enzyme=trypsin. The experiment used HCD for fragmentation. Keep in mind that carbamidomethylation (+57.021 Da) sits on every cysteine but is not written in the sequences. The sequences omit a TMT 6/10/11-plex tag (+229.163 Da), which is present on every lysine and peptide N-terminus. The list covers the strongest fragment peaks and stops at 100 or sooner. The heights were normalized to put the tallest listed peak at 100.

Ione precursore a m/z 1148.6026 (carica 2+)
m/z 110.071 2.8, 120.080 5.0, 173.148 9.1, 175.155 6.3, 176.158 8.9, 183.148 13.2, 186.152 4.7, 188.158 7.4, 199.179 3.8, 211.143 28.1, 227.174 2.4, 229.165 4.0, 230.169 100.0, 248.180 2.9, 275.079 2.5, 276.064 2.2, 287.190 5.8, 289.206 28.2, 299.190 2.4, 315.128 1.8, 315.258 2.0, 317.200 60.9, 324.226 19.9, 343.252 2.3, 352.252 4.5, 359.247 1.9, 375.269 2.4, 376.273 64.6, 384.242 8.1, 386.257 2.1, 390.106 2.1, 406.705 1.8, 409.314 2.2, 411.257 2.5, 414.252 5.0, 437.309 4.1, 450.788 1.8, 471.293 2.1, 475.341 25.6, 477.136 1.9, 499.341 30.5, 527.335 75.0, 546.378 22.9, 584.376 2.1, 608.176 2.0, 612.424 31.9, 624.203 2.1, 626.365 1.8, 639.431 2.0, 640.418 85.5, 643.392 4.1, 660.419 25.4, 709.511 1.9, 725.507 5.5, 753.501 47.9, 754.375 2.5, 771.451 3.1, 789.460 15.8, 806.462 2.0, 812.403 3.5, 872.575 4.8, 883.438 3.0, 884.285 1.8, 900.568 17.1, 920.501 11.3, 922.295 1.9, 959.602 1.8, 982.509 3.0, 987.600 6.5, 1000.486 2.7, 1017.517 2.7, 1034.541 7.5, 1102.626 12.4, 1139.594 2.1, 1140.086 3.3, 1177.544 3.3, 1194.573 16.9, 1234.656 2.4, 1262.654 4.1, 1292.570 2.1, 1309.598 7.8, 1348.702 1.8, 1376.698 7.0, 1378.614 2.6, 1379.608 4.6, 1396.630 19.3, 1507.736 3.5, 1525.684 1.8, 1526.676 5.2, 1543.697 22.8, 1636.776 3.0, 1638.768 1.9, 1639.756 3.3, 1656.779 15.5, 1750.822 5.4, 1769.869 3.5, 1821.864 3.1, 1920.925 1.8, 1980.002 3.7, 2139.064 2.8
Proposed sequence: SPLIIFSDCNMENAVK
Confidence in the match: 99%
Formula: C95[13C]8H168N22[15N]2O30S2 | Intensity explained: 89% | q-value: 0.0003 | Measured neutral mass: 2295.191 Da | Stretches of unproven order: none
Ions assigned: 120.080 imm F | 183.148 PL-CO internal | 199.179 LI-CO internal | 211.143 PL internal | 227.174 LI internal | 230.169 cleaved tag | 275.079 CN internal | 276.064 DC internal | 289.206 a1 | 315.128 ENA internal | 317.200 b1 | 324.226 PLI internal | 359.247 y1-NH3 | 376.273 y1 | 386.257 a2 | 390.106 DCN internal | 414.252 b2 | 437.309 PLII internal | 475.341 y2 | 477.136 SDCN internal | 499.341 a3 | 527.335 b3 | 546.378 y3 | 584.376 PLIIF internal | 612.424 a4 | 640.418 b4 | 643.392 y4-NH3 | 660.419 y4 | 725.507 a5 | 753.501 b5 | 771.451 y5-H2O | 789.460 y5 | 872.575 a6 | 900.568 b6 | 920.501 y6 | 959.602 a7 | 987.600 b7 | 1017.517 y7-NH3 | 1034.541 y7 | 1102.626 b8 | 1139.594 prec-H2O²⁺ | 1140.086 prec-NH3²⁺ | 1177.544 y8-NH3 | 1194.573 y8 | 1234.656 a9 | 1262.654 b9 | 1292.570 y9-NH3 | 1309.598 y9 | 1348.702 a10 | 1376.698 b10 | 1378.614 y10-H2O | 1379.608 y10-NH3 | 1396.630 y10 | 1507.736 b11 | 1525.684 y11-H2O | 1526.676 y11-NH3 | 1543.697 y11 | 1636.776 b12 | 1638.768 y12-H2O | 1639.756 y12-NH3 | 1656.779 y12 | 1750.822 b13 | 1769.869 y13 | 1821.864 b14 | 1920.925 b15 | 1980.002 y15